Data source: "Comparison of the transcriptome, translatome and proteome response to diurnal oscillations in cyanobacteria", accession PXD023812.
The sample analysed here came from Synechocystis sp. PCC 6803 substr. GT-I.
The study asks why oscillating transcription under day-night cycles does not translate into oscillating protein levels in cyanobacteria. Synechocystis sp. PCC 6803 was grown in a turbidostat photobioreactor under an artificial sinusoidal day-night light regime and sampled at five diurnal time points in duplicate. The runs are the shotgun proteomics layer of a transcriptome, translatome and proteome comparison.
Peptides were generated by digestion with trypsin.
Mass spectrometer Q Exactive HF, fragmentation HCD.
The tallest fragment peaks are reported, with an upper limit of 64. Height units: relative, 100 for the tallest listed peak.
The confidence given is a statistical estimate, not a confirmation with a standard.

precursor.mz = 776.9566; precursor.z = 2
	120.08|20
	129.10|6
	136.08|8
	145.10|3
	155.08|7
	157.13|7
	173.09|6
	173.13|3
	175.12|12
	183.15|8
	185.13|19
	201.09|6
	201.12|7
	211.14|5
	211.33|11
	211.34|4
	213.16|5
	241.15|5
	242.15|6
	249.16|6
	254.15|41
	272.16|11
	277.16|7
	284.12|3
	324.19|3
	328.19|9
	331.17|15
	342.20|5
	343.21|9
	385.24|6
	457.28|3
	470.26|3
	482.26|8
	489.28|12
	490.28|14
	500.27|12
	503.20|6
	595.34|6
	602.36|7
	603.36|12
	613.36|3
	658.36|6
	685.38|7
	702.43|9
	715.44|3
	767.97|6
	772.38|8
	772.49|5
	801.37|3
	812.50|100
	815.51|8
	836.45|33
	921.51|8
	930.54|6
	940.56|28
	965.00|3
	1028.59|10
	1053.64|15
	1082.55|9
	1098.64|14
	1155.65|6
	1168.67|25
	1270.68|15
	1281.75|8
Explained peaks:
  175.12 y1 +R
  489.28 y4 +SLN
  602.36 y5 +I
  715.44 y6 +I
  812.50 y7 +P
  940.56 y8 +Q
  1053.64 y9 +L
  1168.67 y10 +D
  1281.75 y11 +L
  173.09 b2 +AT
  272.16 b3 +V
  385.24 b4 +L
  500.27 b5 +D
  613.36 b6 +L
  155.08 b2-H2O
  254.15 b3-H2O
  482.26 b5-H2O
  595.34 b6-H2O
  145.10 a2
  173.13 TV-CO internal
  183.15 PI-CO internal
  201.12 TV internal
  211.14 PI internal
  213.16 VL internal
  242.15 LQ internal
  328.19 VLD internal
  342.20 LDL internal
  470.26 LDLQ internal
Leading candidate: ATVLDLQPIISLNR
Reliability: 99%
Modifications: none | Molecular formula: C69H121N19O21 | Theoretical neutral mass: 1551.8984 Da | Intensity explained: 53% | Backbone bonds with an ion: 10 of 13 | Protein's organism: Synechocystis sp. | Precursor neutral mass: 1551.899 Da | Stretches of unproven order: A1-T2, S11-N13